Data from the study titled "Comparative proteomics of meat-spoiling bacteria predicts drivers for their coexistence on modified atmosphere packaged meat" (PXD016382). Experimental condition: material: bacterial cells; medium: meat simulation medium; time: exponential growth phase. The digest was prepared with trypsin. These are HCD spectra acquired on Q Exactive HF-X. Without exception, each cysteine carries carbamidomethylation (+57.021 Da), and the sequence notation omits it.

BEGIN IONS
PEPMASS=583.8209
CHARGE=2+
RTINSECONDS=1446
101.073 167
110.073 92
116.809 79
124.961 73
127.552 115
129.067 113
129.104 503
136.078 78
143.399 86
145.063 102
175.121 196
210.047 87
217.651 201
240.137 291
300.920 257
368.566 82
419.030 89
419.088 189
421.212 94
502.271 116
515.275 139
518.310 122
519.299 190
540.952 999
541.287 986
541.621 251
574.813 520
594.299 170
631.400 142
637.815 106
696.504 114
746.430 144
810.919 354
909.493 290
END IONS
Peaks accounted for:
y1 +R 175.12
y4 +TNK 518.31
y5 +L 631.40
y6 +D 746.43
y7 +Y 909.49
y8^2 +K 519.30
b3 +EKY 421.21
b2-H2O 240.14
parent-H2O^2 574.81
immonium Y 136.08
Best candidate: EKYDLTNKR
Probability: 99%
Modifications: none
Formula: C50H83N15O17
Calculated monoisotopic mass: 1165.6091 Da
Mass error: +15.5 ppm
Matched intensity: 27%
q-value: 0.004
Neutral mass: 1165.627 Da
Order not fixed by the main ion series: T6-K8